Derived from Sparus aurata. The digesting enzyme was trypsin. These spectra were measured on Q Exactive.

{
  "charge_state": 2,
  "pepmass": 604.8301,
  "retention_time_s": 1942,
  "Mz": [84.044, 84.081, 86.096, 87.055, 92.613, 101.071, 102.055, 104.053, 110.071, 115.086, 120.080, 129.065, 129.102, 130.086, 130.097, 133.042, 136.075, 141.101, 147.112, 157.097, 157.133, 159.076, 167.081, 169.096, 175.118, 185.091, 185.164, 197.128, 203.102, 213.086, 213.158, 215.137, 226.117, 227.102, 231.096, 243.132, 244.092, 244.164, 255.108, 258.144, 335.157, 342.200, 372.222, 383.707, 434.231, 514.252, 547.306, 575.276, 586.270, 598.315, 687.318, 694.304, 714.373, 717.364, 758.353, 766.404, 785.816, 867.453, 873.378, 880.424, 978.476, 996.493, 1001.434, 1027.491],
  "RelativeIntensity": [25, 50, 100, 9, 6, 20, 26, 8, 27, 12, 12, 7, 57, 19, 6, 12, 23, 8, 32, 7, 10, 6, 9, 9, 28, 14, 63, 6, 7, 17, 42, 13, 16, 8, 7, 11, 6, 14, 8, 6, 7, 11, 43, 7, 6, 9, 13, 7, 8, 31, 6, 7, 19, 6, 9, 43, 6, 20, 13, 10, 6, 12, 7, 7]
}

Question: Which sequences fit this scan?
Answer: VLETPAPEPQK
Confidence: near certain
Alternatives: nothing close

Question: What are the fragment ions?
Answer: 86.096 -> L/I immonium, 185.164 -> a2, 129.102 -> y1-H2O, 84.081 -> K-NH3 immonium, 766.404 -> y7, 372.222 -> y3, 213.158 -> b2, 147.112 -> y1, 598.315 -> y5, 102.055 -> E immonium, 84.044 -> E-H2O immonium, 867.453 -> y8, 101.071 -> Q immonium, 130.086 -> y1-NH3, 213.086 -> int. ET-H2O, 226.117 -> int. PQ, 215.137 -> int. LE-CO, 996.493 -> y9, 342.200 -> b3, 243.132 -> int. LE, 169.096 -> int. PA, 141.101 -> int. PA-CO, 227.102 -> int. PE, 383.707 -> y7 2+, 203.102 -> int. ET-CO, 231.096 -> int. ET, 434.231 -> y8 2+, 978.476 -> y9-H2O, 258.144 -> y2-NH3